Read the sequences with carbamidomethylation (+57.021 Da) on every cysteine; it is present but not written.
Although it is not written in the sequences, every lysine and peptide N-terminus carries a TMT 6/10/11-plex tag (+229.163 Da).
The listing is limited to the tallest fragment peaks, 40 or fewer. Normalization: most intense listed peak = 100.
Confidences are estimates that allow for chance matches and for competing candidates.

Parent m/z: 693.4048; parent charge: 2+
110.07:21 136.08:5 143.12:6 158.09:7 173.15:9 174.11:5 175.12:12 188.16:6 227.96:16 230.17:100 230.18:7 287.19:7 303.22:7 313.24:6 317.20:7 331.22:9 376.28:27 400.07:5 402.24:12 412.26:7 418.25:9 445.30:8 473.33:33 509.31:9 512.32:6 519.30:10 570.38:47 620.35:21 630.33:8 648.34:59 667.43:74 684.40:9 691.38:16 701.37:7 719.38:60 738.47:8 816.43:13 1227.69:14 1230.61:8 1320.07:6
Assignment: TSTEAPPPK, very strong
Elemental formula: C56[13C]8H106N12[15N]2O19 | Monoisotopic mass: 1384.7968 Da | Error: -1.2 ppm | Intensity explained: 73% | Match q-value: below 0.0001 | From protein: Cortactin, isoform A (Cortactin, Q9VDF4) | Residues: 292-300 | Protein's organism: Drosophila melanogaster | Precursor neutral mass: 1384.795 Da
Peak identities:
110.07 21 none
136.08 5 none
143.12 6 none
158.09 7 none
173.15 9 none
174.11 5 none
175.12 12 none
188.16 6 none
227.96 16 none
230.17 100 whole tag
230.18 7 none
287.19 7 none
303.22 7 a1
313.24 6 none
317.20 7 none
331.22 9 b1
376.28 27 y1
400.07 5 none
402.24 12 none
412.26 7 none
418.25 9 b2
445.30 8 none
473.33 33 y2
509.31 9 none
512.32 6 none
519.30 10 b3
570.38 47 y3
620.35 21 a4
630.33 8 b4-18
648.34 59 b4
667.43 74 y4
684.40 9 p-18^2+
691.38 16 a5
701.37 7 b5-18
719.38 60 b5
738.47 8 y5
816.43 13 b6
1227.69 14 none
1230.61 8 none
1320.07 6 none

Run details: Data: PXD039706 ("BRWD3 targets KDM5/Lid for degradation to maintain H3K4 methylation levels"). Organism(s): Drosophila melanogaster. Sample conditions: material: embryos; time: 18-24 h after egg laying; extract: anti-HA immunoprecipitation; mixed conditions: BRWD3-HA IP and Oregon-R control IP, 3 replicates each. Digestion of the proteins employed trypsin. Fragmentation: HCD; instrument: Orbitrap Fusion.